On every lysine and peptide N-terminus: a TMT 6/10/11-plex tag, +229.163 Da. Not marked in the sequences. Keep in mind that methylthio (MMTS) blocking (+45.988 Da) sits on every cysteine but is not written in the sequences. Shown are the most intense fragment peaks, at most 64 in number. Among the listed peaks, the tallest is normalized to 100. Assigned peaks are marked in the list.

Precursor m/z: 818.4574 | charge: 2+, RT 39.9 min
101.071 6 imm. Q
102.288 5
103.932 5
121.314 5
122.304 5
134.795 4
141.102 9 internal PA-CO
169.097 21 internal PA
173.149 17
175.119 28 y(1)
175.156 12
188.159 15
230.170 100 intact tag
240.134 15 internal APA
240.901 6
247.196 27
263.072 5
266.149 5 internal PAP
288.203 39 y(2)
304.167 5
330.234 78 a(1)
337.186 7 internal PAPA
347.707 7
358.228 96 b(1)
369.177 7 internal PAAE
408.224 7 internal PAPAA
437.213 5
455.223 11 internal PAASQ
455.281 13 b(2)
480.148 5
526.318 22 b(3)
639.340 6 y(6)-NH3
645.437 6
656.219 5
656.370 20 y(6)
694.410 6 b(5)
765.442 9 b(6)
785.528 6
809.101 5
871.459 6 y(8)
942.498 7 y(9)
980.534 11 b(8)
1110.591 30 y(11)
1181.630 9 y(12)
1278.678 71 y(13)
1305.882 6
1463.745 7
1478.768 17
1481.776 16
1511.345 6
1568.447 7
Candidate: QPAPAASQPAAELR
Reliability: firm
Mods: only the fixed ones
Calculated mass: 1634.8943 Da
Precursor error: +3.6 ppm
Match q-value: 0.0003
Observed mass: 1634.900 Da

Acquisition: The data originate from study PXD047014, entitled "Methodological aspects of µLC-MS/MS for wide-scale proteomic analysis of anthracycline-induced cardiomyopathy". This one is from Oryctolagus cuniculus. The study tests whether microflow LC-MS/MS can replace nanoflow LC-MS/MS for deep TMT-based proteomics, applied to rabbit left ventricular myocardium from severe daunorubicin-induced cardiomyopathy. Three daunorubicin-treated and three saline control rabbits were TMT-labelled, pooled, and analysed after 1D or 2D (high-pH fractionation) separation. LV myocardium lysed in SDC/urea, TCEP/MMTS, acetone precipitation, Lys-C/trypsin digestion, TMT 10-plex labelling and pooling, high-pH reversed-phase fractionation, microflow (HALO C18, 1 mm) or nanoflow LC on Q Exactive Plus, positive mode MS2. Experimental condition: strain: New Zealand White; material: left ventricular myocardium; tmt channels: daunorubicin-treated and saline control, 3 animals each. The proteins underwent trypsin digestion. Fragmentation method: HCD.